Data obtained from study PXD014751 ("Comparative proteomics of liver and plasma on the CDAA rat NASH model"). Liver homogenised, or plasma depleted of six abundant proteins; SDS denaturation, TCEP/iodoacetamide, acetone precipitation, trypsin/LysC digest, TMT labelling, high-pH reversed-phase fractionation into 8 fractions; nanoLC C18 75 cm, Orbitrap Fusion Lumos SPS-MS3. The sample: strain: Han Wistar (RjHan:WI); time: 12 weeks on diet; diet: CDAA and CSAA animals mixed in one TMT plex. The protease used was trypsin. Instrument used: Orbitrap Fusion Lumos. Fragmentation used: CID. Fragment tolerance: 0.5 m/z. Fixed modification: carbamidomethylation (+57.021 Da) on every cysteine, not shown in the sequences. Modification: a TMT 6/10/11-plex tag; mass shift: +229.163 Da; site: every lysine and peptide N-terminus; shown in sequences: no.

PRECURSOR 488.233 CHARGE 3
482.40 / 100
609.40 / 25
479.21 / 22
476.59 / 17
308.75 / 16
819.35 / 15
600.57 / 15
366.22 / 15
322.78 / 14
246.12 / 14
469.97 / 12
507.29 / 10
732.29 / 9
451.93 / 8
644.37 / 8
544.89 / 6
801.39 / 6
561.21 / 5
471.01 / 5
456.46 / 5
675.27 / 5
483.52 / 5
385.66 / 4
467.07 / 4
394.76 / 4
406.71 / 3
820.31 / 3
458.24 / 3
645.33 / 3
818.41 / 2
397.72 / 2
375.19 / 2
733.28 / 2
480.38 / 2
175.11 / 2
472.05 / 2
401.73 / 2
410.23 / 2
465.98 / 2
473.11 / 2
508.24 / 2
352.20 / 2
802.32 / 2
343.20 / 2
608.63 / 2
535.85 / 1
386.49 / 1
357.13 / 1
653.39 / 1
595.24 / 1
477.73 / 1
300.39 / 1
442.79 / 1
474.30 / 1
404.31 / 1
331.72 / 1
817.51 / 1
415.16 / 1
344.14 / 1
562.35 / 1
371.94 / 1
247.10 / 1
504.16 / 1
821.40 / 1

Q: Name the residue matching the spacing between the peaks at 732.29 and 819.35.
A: A residue mass of 87.03, that of serine (S), matches the observed gap of 87.06.

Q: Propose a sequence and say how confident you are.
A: NYHSGNGEEAR
Confidence: 0.99

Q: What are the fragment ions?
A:
* 175.11 = y(1)
* 246.12 = y(2)
* 322.78 = b(3)++
* 366.22 = b(4)++
* 375.19 = y(3)
* 385.66 = b(5)-H2O++
* 394.76 = b(5)++
* 451.93 = b(6)++
* 479.21 = a(2) or y(9)++
* 482.40 = prec-H2O+++
* 507.29 = b(2)
* 508.24 = b(2) isotope
* 544.89 = b(8)++
* 561.21 = y(5)
* 562.35 = y(5) isotope
* 600.57 = b(9)-H2O++ or b(9)-NH3++
* 609.40 = b(9)++
* 644.37 = b(3)
* 645.33 = b(3) isotope
* 675.27 = y(6)
* 732.29 = y(7)
* 733.28 = y(7) isotope
* 819.35 = y(8)
* 820.31 = y(8) isotope

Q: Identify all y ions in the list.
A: y1, y2, y3, y5, y6, y7 and y8.

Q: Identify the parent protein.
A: Negative regulator of ubiquitin-like proteins 1 (Nub1, A0ABK0LZ87), residues 356 to 366.

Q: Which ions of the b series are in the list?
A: b2, b3, b4, b5, b6, b8 and b9.

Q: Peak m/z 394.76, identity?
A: At m/z 394.76 the ion is b(5)++, which denotes the first 5 residues (NYHSG), charge 2+.